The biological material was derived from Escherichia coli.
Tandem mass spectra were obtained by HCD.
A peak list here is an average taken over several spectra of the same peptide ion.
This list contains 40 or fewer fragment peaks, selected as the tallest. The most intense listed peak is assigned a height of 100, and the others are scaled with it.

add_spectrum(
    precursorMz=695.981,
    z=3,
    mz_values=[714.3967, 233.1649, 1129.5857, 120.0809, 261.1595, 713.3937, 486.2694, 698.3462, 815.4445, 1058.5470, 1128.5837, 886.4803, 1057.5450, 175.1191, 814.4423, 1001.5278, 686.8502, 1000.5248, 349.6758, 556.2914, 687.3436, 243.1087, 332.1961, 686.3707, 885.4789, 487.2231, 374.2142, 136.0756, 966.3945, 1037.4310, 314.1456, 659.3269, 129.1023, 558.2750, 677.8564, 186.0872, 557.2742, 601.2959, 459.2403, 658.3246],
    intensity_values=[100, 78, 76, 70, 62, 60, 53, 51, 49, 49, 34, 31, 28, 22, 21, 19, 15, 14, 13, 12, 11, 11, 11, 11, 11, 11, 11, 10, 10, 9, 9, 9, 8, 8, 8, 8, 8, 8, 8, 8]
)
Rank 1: TVTHM[+43.0058]QDEAANFPDPVDR, probability 0.60
Peak annotations:
- 120.08: imm(F)
- 486.27: y4
- 698.35: y6
- 175.12: y1
- 349.68: y6^2
- 601.30: y5